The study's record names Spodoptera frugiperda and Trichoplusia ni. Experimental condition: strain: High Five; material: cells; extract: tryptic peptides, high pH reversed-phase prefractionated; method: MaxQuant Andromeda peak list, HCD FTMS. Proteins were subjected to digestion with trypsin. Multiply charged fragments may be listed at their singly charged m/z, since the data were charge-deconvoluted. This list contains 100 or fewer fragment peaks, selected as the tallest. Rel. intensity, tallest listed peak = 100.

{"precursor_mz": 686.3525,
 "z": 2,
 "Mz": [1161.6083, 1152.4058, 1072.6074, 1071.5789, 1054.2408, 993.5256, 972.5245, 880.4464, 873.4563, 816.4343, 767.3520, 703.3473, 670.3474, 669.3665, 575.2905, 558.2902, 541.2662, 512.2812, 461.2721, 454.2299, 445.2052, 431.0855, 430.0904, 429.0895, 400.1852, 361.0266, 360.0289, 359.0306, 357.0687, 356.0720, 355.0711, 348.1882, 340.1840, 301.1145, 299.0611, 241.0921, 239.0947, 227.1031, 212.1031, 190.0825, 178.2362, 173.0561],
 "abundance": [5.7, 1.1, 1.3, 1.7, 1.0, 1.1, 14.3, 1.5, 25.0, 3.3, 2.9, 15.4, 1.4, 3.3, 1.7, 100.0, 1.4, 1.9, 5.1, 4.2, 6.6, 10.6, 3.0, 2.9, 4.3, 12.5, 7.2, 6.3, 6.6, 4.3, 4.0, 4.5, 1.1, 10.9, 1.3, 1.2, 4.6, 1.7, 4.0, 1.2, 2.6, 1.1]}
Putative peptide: DGQVVGIGAGQQSR - high, 99%
Modified residues: none
Chemical formula: C55H94N20O21
Intensity explained: 26%
Bond coverage: 7 of 13
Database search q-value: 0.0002
Matched peaks:
173.0561 b2
301.1145 b3
400.1852 b4
575.2905 y5
703.3473 y7
816.4343 y8
873.4563 y9
972.5245 y10